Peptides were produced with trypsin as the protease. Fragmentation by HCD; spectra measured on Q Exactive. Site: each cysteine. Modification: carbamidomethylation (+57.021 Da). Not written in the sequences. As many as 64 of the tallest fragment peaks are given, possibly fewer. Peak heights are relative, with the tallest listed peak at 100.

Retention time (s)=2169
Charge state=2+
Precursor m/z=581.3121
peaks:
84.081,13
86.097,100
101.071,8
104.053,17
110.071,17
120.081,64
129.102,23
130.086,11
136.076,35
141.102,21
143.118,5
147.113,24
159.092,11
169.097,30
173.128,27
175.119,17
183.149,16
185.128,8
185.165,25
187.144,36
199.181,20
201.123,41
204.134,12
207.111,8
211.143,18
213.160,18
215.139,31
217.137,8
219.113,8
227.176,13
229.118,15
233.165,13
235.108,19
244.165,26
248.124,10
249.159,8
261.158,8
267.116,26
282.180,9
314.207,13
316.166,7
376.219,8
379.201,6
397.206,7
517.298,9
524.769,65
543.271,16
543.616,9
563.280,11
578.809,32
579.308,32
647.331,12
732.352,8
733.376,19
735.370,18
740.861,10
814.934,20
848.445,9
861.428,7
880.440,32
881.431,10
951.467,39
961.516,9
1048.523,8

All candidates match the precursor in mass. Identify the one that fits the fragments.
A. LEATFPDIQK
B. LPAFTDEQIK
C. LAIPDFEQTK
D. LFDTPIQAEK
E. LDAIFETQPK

B - LPAFTDEQIK.

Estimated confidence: firm, 99%
Fragment assignments: {"147.113": "y1", "517.298": "y4", "733.376": "y6", "880.440": "y7", "951.467": "y8", "1048.523": "y9", "524.769": "y9 2+", "211.143": "b2", "282.180": "b3", "129.102": "y1-H2O", "130.086": "y1-NH3", "183.149": "a2", "316.166": "int PAF", "84.081": "imm(K-NH3)", "86.097": "imm(L/I)", "101.071": "imm(Q)", "120.081": "imm(F)"}